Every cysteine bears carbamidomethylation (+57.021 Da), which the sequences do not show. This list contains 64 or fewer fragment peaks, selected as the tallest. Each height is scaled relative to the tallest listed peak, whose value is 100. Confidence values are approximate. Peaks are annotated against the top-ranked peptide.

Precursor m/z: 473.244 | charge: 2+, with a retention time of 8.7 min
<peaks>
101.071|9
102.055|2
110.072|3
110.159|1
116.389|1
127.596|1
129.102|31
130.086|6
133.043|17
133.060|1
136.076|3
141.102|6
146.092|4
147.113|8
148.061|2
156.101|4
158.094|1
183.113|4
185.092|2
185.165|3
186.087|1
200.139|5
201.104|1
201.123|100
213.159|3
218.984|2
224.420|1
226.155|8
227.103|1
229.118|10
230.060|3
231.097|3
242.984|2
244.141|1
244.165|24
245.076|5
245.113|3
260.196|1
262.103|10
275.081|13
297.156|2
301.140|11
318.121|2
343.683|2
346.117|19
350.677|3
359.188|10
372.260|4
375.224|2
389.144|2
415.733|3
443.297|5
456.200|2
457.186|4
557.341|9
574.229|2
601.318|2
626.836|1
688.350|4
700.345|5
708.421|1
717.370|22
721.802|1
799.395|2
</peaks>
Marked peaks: 147.11 -> y1+ | 244.17 -> y2+ | 372.26 -> y3+ | 443.30 -> y4+ | 557.34 -> y5+ | 717.37 -> y6+ | 359.19 -> y6++ | 415.73 -> y7++ | 229.12 -> b2+ | 389.14 -> b3+ | 574.23 -> b5+ | 129.10 -> y1-H2O+ | 130.09 -> y1-NH3+ | 226.16 -> y2-H2O+ | 700.35 -> y6-NH3+ | 350.68 -> y6-NH3++ | 201.12 -> a2+ | 158.09 -> internal NA-CO | 186.09 -> internal NA | 200.14 -> internal AK | 275.08 -> internal CN | 346.12 -> internal CNA | 133.04 -> imm(C(cam))
Call: DICNAKPK
Conf.: almost certain, 99%
PTMs: only the fixed ones
Formula: C39H68N12O13S

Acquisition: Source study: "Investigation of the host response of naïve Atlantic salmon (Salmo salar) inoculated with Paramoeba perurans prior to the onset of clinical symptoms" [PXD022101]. Sample organism: Salmo salar. Sample details: material: blood serum. The protein sample was treated with trypsin for digestion. Fragmentation: HCD; instrument: Q Exactive.